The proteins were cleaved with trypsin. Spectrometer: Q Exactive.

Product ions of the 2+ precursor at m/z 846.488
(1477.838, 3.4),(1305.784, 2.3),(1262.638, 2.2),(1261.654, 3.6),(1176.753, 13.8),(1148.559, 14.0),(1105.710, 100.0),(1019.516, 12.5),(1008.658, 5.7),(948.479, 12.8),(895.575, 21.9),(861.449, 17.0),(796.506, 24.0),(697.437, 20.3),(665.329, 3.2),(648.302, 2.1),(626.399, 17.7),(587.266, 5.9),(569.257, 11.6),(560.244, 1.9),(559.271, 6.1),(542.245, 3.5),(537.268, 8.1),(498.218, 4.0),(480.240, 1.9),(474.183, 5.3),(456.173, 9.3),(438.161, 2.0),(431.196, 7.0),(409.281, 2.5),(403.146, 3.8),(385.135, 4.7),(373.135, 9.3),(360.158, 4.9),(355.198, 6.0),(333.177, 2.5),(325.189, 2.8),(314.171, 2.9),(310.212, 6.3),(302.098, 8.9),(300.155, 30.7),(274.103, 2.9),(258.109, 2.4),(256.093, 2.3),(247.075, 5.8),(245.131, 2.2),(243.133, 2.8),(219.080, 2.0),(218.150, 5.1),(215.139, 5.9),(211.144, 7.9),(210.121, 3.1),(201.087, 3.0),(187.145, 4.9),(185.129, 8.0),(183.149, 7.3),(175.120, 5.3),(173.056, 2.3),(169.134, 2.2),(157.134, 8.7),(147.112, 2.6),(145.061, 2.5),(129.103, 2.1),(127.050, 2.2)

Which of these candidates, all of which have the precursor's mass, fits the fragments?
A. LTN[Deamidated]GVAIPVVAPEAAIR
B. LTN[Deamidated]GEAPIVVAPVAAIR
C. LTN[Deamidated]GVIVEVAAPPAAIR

Best fit: B
Ion types: b and y; matched: 4 for A, 12 for B and 4 for C.

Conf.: very high
Labelled peaks: y11+ 1105.710, y8+ 796.506, y9+ 895.575, y7+ 697.437, y6+ 626.399, y12+ 1176.753, b6-H2O+ 569.257, int. N[Deamidated]GEA 373.135, int. N[Deamidated]GE 302.098, int. AI-CO 157.134, int. AI 185.129, int. PI 211.144, int. PI-CO 183.149, int. PIV 310.212, a6+ 559.271, b6+ 587.266, b2+ 215.139, y10+ 1008.658, y1+ 175.120, a2+ 187.145, b5-H2O+ 498.218, int. TN[Deamidated]GE 403.146, y15+ 1477.838, int. EA 201.087, int. TN[Deamidated]G 274.103, int. N[Deamidated]G-CO 145.061, int. PIVV 409.281, int. GEA 258.109, int. TN[Deamidated]G-H2O 256.093, y13+ 1305.784, int. N[Deamidated]G 173.056